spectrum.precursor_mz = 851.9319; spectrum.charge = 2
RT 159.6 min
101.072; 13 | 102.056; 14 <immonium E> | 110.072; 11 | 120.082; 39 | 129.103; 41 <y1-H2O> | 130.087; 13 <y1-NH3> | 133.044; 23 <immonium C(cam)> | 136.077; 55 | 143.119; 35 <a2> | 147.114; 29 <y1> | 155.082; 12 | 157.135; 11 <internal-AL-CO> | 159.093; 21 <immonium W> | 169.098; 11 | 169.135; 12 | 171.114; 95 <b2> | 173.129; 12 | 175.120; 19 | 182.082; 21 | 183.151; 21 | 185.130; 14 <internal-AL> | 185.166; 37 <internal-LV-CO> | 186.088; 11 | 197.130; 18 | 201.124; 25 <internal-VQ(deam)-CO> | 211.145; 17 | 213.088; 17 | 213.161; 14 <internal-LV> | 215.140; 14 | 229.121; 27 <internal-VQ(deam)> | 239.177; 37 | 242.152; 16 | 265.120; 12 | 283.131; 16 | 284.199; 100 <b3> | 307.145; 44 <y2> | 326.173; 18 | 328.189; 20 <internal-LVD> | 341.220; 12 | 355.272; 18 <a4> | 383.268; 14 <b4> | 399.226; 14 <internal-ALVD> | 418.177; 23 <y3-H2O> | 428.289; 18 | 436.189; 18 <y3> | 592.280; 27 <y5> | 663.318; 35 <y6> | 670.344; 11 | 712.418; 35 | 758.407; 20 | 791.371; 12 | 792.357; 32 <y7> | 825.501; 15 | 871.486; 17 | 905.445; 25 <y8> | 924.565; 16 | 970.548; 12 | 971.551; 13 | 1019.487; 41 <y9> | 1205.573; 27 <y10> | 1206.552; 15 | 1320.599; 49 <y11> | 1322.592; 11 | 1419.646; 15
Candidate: VALVDWNLEAGVQ(deam)C(cam)K [99%]
Theoretical neutral mass: 1701.8396 Da | Source protein: 15-hydroxyprostaglandin dehydrogenase [NAD(+)] (HPGD, P15428)

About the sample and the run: Organism(s): Homo sapiens. Sample details: method: Q Exactive, LC-MS/MS. Digestion: trypsin. Fragmentation = HCD.